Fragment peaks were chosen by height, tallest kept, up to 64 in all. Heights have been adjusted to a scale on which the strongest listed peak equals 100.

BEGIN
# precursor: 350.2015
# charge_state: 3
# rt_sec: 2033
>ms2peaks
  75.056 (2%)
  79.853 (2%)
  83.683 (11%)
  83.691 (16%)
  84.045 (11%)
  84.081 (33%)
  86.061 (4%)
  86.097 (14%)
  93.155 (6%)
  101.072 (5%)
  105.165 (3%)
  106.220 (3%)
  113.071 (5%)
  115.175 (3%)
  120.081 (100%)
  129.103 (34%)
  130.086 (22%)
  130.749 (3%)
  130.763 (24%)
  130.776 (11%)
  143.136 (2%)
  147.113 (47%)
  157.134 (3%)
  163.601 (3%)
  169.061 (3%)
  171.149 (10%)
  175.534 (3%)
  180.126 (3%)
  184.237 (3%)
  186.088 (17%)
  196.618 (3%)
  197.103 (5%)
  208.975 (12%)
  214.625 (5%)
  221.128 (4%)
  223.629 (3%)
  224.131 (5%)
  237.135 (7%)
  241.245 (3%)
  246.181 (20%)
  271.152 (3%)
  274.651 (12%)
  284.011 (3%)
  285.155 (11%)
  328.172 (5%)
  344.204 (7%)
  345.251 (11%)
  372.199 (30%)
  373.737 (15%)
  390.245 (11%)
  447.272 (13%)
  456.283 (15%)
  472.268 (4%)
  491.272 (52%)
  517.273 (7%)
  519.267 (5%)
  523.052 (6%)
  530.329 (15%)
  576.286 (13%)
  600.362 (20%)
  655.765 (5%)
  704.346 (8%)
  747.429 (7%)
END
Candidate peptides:
1. GRGTFGQVVK | near certain
Elemental formula: C46H77N15O13
Theoretical neutral mass: 1047.5825 Da
Mass error: +0.1 ppm
Cleavages seen: 7 of 9
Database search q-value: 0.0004
Precursor neutral mass: 1047.583 Da
Assignments: 84.045 (imm Q-NH3); 84.081 (imm K-NH3); 101.072 (imm Q); 120.081 (imm F); 129.103 (y1-H2O); 130.086 (y1-NH3); 147.113 (y1); 186.088 (internal GQ); 197.103 (b2-NH3); 246.181 (y2); 271.152 (b3); 285.155 (internal GQV); 344.204 (a4); 345.251 (y3); 372.199 (b4); 456.283 (y4-NH3); 491.272 (a5); 519.267 (b5); 530.329 (y5); 576.286 (b6); 704.346 (b7)

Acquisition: The origin of the sample is Homo sapiens. Tumor homogenized in CHAPS lysis buffer; MHC class I peptides immunoprecipitated with W6/32 antibody beads, dried; nano-LC C18 56-min gradient on Q Exactive HF, data-dependent top-20 MS/MS. These are peptides measured without any protease digest. The spectra were recorded on Q Exactive HF.